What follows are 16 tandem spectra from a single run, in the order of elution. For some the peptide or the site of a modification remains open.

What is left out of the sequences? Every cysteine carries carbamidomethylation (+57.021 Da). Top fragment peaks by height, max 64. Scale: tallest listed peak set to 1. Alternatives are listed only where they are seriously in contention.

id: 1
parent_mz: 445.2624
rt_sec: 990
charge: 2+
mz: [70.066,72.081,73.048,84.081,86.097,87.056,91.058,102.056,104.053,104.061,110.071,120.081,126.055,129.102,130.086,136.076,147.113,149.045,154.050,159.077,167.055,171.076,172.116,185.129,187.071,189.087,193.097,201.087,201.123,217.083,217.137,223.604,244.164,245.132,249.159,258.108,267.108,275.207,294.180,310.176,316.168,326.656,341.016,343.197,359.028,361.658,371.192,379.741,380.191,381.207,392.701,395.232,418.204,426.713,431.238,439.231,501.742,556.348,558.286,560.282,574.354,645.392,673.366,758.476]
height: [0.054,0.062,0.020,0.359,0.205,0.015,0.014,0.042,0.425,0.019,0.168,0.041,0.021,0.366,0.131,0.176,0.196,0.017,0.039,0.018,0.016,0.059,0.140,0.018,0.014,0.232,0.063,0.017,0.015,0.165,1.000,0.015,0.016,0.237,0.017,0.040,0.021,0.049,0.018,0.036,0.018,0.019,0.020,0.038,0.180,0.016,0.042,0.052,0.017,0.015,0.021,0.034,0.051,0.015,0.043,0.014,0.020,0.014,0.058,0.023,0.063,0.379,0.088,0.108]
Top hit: MLAEGLKK (confidence 0.70)
Labelled peaks:
84.081	immonium K-NH3
86.097	immonium L/I
102.056	immonium E
104.053	immonium M
129.102	y1-H2O
130.086	y1-NH3
147.113	y1
159.077	EG-CO internal
185.129	LA internal
187.071	EG internal
201.087	AE internal
217.137	a2
245.132	b2
258.108	AEG internal
275.207	y2
316.168	b3
371.192	LAEG internal
379.741	y7^2
556.348	y5-H2O
574.354	y5
645.392	y6
758.476	y7

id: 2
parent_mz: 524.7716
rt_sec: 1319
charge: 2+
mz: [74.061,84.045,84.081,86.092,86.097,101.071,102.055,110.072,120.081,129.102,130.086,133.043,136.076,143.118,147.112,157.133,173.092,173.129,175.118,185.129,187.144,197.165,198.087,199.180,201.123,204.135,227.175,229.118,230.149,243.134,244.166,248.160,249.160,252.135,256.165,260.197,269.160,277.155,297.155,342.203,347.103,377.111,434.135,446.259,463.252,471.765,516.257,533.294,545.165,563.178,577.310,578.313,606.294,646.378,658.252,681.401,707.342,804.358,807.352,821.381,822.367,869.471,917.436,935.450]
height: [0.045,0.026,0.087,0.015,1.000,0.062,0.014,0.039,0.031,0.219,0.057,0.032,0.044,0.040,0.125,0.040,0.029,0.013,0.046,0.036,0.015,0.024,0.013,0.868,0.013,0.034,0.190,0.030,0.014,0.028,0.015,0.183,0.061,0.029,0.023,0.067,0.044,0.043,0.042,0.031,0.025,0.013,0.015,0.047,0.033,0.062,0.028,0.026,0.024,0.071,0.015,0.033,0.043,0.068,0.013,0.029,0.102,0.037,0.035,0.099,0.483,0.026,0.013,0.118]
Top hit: unidentified

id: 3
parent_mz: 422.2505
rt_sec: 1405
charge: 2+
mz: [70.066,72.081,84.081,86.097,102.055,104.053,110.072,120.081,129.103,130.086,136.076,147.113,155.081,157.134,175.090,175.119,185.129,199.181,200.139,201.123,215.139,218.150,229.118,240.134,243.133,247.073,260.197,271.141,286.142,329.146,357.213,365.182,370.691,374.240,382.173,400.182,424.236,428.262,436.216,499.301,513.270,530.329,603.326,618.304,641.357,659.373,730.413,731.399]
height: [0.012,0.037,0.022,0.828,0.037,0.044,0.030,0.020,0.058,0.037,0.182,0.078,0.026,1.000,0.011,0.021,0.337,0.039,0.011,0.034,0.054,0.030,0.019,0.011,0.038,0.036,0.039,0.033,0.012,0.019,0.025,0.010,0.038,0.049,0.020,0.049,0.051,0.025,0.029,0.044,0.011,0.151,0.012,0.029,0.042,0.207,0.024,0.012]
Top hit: ALEGVNIK (confidence 0.85)
Modified residues: none
Labelled peaks:
72.081	immonium V
84.081	immonium K-NH3
86.097	immonium L/I
102.055	immonium E
129.103	y1-H2O
130.086	y1-NH3
147.113	y1
157.134	a2
185.129	b2
215.139	LE-CO internal
243.133	LE internal
260.197	y2
271.141	GVN internal
286.142	EGV internal
357.213	y3-NH3
374.240	y3
400.182	EGVN internal
530.329	y5
641.357	y6-H2O
659.373	y6

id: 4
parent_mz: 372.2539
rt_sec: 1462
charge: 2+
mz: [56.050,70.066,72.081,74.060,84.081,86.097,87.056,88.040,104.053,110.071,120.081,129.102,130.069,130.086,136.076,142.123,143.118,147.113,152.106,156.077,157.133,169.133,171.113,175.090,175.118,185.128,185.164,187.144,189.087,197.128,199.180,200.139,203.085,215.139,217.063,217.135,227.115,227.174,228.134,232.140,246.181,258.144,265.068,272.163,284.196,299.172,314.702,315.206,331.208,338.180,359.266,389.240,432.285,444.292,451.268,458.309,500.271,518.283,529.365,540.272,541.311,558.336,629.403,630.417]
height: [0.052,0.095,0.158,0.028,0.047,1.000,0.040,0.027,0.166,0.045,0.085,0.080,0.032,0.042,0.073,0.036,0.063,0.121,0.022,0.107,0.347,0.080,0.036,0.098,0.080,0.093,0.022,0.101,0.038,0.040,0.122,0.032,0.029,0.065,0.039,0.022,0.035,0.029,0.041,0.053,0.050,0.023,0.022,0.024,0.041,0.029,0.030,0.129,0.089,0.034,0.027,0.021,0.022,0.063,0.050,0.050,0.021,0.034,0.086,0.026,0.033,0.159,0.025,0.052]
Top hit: LTAVIVK (confidence 0.80)
Labelled peaks:
72.081	immonium V
74.060	immonium T
84.081	immonium K-NH3
86.097	immonium L/I
129.102	y1-H2O
130.086	y1-NH3
147.113	y1
187.144	a2
197.128	b2-H2O
215.139	b2
246.181	y2
272.163	TAV internal
284.196	AVI internal
359.266	y3
529.365	y5
630.417	y6

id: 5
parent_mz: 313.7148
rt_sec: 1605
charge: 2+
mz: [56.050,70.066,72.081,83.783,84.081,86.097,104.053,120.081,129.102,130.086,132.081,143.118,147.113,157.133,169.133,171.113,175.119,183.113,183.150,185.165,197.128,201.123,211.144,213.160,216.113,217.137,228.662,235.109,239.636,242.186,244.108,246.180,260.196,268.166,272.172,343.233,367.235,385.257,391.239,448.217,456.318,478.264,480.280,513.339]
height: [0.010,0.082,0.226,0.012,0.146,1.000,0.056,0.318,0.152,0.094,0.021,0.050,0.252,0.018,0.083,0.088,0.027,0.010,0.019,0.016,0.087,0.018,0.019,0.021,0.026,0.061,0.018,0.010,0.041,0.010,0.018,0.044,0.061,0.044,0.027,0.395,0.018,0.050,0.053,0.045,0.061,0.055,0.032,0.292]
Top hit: no peptide assigned

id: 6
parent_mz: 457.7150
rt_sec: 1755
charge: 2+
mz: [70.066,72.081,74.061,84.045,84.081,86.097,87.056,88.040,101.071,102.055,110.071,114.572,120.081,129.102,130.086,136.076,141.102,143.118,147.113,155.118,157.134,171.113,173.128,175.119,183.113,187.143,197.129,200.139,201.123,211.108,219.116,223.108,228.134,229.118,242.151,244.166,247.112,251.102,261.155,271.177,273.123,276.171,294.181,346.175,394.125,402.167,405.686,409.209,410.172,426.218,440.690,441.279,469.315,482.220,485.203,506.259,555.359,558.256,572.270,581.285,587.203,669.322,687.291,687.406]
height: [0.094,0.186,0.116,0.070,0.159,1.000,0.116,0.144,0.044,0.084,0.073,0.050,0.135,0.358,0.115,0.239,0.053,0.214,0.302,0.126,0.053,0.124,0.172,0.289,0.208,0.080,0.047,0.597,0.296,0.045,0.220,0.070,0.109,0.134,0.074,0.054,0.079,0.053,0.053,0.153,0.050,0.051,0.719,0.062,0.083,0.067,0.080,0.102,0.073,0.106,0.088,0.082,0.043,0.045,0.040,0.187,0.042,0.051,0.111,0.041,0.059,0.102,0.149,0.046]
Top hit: NLDYDFK (confidence 0.90)
Modified residues: none; Protein match: Uncharacterized protein (PSYICH_LOCUS8518, A0A9P0GG61)
Labelled peaks:
84.081	immonium K-NH3
86.097	immonium L/I
87.056	a1
88.040	immonium D
120.081	immonium F
129.102	y1-H2O
130.086	y1-NH3
136.076	immonium Y
147.113	y1
200.139	a2
201.123	LD-CO internal
211.108	b2-NH3
228.134	b2
229.118	LD internal
276.171	y2-H2O
294.181	y2
394.125	DYD internal
409.209	y3
572.270	y4
687.291	y5

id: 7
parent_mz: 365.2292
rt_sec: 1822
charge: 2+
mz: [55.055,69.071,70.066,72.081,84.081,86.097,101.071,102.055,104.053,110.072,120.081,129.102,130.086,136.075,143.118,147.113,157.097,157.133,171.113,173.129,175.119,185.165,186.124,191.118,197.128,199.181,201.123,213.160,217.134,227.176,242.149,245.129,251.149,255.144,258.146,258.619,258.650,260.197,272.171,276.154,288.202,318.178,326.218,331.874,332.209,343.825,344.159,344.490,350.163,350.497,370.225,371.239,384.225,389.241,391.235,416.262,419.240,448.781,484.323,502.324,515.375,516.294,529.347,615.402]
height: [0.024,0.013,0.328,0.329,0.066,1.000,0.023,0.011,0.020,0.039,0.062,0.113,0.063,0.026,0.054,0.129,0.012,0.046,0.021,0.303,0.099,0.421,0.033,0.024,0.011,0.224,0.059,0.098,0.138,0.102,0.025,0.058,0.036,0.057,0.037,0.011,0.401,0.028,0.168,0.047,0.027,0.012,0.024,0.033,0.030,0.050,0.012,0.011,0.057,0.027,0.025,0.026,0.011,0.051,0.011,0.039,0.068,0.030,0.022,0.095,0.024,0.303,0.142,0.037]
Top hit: none found

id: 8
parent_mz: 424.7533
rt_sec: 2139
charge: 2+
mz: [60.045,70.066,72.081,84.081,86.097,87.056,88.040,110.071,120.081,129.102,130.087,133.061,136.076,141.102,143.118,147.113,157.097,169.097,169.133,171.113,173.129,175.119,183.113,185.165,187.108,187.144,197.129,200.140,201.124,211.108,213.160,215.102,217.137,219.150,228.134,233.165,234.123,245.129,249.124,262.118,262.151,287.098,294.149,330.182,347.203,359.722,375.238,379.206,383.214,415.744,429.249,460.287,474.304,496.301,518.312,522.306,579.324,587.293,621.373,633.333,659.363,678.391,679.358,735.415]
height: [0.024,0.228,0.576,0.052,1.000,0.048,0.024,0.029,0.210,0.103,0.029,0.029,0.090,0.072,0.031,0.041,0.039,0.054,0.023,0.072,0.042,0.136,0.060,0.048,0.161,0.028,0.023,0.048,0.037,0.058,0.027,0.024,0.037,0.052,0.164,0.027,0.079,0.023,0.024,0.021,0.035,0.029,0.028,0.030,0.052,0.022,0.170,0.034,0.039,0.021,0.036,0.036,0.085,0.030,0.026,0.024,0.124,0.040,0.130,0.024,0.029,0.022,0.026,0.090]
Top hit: INFVLSR (confidence 0.90)
Modified residues: none; Protein match: dihydrofolate reductase (PSYICH_LOCUS3106, A0A9P0CPS8)
Labelled peaks:
60.045	immonium S
72.081	immonium V
86.097	immonium L/I
87.056	immonium N
120.081	immonium F
173.129	LS-CO internal
175.119	y1
183.113	LS-H2O internal
185.165	VL-CO internal
200.140	a2
201.124	LS internal
211.108	b2-NH3
213.160	VL internal
228.134	b2
234.123	NF-CO internal
262.118	NF internal
262.151	y2
375.238	y3
415.744	prec-H2O^2
474.304	y4
621.373	y5
735.415	y6

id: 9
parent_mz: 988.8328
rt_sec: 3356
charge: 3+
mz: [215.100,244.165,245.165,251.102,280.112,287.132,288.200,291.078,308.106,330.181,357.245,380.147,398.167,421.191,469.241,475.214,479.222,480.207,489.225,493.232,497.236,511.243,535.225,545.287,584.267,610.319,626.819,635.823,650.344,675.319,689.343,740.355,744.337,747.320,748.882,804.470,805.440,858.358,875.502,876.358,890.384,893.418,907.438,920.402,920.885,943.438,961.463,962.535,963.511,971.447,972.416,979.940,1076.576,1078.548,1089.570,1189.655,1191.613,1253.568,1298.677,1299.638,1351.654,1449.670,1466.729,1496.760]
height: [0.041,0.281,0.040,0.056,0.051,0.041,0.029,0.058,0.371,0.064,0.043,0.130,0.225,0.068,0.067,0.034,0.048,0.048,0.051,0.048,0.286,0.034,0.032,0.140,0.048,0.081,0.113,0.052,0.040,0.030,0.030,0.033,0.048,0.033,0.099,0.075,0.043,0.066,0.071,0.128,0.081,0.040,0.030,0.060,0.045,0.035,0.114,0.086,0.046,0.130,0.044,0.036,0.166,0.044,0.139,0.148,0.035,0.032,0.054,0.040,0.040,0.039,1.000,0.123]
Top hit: no reliable match

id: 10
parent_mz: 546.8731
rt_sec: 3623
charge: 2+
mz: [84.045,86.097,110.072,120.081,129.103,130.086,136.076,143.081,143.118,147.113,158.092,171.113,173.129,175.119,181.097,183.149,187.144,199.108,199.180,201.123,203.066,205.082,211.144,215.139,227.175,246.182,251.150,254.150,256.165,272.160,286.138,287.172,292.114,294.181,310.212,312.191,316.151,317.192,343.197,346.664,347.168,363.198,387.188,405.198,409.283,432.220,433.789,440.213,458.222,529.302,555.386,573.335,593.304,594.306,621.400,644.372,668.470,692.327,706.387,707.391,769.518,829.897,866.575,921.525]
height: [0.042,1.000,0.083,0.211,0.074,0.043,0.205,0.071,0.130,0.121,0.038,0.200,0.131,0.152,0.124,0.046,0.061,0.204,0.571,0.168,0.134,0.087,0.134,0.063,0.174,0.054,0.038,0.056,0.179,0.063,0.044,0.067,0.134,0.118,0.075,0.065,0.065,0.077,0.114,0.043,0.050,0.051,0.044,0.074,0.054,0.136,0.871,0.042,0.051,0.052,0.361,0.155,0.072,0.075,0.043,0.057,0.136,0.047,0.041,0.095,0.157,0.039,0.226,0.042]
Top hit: LIPTIPIVVK (confidence 0.95)
Modified residues: none; Protein match: Protein FAM98A (PSYICH_LOCUS877, A0A9P0G584)
Labelled peaks:
86.097	immonium L/I
129.103	y1-H2O
130.086	y1-NH3
147.113	y1
171.113	PT-CO internal
181.097	PT-H2O internal
183.149	IP-CO internal
187.144	TI-CO internal
199.108	PT internal
199.180	a2
211.144	IP internal
215.139	TI internal
227.175	b2
246.182	y2
294.181	IPT-H2O internal
310.212	PIV internal
312.191	IPT internal
409.283	PIVV internal
433.789	y8^2
555.386	y5
621.400	PTIPIV internal
668.470	y6
769.518	y7
866.575	y8

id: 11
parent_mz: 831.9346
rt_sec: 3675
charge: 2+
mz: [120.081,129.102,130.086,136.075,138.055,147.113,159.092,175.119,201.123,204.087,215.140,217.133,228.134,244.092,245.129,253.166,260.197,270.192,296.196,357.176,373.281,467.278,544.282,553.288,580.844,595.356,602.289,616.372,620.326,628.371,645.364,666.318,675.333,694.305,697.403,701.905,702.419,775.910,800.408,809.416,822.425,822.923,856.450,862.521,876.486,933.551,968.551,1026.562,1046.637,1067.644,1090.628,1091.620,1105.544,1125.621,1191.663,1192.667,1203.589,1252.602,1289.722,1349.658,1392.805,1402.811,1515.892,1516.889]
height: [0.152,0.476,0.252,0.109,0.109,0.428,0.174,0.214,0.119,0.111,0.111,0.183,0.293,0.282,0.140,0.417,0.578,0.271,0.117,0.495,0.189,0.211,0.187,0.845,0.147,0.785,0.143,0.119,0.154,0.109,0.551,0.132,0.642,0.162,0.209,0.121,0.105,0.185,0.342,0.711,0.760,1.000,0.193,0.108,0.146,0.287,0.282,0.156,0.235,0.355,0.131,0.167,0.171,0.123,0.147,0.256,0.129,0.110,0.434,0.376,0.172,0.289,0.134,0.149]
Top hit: LSIPFEEQVSGELSK (confidence 0.90)
Modified residues: none; Protein match: ribonuclease III (PSYICH_LOCUS11024, A0A9P0D668)
Labelled peaks:
120.081	immonium F
129.102	y1-H2O
130.086	y1-NH3
147.113	y1
201.123	b2
296.196	b3-H2O
357.176	EQV internal
620.326	y6
675.333	y12^2
822.923	prec-H2O^2
1105.544	y10
1252.602	y11
1349.658	y12
Another precursor seems to contribute: IRPLDGPLAINEILK/2 at m/z 831.50, with y2 260.197, b2 270.192, y3 373.281, b5 595.356, b9 933.551, b10 1046.637, y10 1067.644, b12 1289.722, y13 1392.805, b13 1402.811, b14 1515.892

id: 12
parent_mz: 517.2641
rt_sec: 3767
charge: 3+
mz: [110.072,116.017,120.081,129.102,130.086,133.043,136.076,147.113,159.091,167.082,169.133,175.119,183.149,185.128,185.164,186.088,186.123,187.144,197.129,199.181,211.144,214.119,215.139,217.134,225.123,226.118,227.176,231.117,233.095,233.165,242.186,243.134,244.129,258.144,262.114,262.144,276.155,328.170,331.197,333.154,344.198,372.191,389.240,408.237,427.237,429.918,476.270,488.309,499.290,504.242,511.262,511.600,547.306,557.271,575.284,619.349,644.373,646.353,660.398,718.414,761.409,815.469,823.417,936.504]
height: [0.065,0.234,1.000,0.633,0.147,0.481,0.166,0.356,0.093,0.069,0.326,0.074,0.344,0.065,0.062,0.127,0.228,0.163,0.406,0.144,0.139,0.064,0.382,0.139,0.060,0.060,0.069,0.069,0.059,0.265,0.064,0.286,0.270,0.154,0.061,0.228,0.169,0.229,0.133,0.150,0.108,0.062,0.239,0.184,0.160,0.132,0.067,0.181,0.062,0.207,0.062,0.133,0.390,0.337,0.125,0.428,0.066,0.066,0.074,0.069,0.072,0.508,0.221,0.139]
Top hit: ELFNACPVMVLEK (confidence 0.99)
Modified residues: only the fixed ones; Protein match: Lipocalin/cytosolic fatty-acid binding domain-containing protein (PSYICH_LOCUS10249, A0A9P0CXM5)
Labelled peaks:
120.081	immonium F
129.102	y1-H2O
130.086	y1-NH3
133.043	immonium C(cam)
147.113	y1
169.133	PV-CO internal
186.088	NA internal
197.129	PV internal
215.139	a2
225.123	b2-H2O
231.117	VM internal
243.134	b2
258.144	y2-H2O
276.155	y2
328.170	PVM internal
333.154	FNA internal
344.198	MVL internal
372.191	b3-H2O
389.240	y3
408.237	y7^2
427.237	PVMV internal
488.309	y4
504.242	b4
511.262	prec-H2O^3
557.271	b5-H2O
575.284	b5
619.349	y5
718.414	y6
815.469	y7

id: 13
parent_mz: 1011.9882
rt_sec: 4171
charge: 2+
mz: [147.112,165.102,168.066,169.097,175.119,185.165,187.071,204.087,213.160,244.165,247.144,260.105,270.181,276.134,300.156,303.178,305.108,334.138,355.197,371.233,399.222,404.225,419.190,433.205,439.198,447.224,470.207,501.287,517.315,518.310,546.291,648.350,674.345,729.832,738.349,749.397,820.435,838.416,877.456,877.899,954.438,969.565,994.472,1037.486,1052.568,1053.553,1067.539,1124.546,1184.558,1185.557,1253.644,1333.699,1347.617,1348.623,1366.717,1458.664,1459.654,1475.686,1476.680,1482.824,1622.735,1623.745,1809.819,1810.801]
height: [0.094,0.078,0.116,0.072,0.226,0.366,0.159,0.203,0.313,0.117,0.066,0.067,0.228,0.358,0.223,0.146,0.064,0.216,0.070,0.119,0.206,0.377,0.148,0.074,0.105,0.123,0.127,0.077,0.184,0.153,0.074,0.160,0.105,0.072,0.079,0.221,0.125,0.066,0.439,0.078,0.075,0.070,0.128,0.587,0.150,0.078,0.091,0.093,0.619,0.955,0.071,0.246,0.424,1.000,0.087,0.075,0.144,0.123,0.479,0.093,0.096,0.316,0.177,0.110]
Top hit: unidentified

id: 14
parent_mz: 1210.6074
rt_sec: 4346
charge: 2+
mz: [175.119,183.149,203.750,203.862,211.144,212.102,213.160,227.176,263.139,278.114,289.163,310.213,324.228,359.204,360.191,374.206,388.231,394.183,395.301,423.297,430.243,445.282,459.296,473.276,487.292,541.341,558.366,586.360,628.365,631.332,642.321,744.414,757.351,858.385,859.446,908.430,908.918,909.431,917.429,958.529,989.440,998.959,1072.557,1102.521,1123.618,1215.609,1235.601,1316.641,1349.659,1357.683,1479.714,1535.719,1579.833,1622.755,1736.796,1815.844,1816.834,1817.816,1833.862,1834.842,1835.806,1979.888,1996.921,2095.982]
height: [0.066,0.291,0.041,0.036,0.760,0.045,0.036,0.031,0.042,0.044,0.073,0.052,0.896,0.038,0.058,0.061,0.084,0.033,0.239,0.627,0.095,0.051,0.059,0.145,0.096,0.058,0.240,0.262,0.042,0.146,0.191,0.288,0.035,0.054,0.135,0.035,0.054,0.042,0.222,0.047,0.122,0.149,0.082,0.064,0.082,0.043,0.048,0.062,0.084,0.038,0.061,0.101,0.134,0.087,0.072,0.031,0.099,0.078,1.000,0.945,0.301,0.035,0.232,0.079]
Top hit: unidentified

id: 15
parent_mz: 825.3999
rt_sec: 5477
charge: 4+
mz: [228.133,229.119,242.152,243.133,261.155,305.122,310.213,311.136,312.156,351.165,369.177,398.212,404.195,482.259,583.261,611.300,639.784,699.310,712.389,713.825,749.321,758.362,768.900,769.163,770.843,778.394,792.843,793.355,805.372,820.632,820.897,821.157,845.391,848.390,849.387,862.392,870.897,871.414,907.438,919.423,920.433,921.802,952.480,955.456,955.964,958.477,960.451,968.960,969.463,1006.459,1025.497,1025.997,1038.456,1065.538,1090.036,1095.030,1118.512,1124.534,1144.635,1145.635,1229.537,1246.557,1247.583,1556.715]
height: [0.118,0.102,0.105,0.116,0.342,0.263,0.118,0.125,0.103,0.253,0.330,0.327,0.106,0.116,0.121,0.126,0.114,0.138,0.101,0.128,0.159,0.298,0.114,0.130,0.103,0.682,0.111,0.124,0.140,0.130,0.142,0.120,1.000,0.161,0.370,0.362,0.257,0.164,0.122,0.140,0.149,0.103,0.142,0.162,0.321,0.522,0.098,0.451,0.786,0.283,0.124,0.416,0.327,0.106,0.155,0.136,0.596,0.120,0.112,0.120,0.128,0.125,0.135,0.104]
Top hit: unidentified

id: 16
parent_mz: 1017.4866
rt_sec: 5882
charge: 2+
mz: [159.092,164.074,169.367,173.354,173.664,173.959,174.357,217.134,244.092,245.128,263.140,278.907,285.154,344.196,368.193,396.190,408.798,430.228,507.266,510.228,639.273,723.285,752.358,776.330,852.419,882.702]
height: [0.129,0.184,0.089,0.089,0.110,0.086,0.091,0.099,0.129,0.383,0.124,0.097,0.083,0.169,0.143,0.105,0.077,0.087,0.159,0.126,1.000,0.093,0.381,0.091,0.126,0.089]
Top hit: unidentified

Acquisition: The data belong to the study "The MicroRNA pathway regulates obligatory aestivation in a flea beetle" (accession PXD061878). Species of origin: Psylliodes chrysocephalus. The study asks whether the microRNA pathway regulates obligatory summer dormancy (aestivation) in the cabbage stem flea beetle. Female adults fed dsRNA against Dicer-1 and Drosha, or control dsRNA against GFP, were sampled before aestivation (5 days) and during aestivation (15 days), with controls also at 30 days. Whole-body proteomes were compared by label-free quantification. Conditions of this sample: material: whole body, adult females (pool of 4). Proteins were subjected to digestion with trypsin. Peptides were fragmented with HCD and the spectra were recorded on Q Exactive.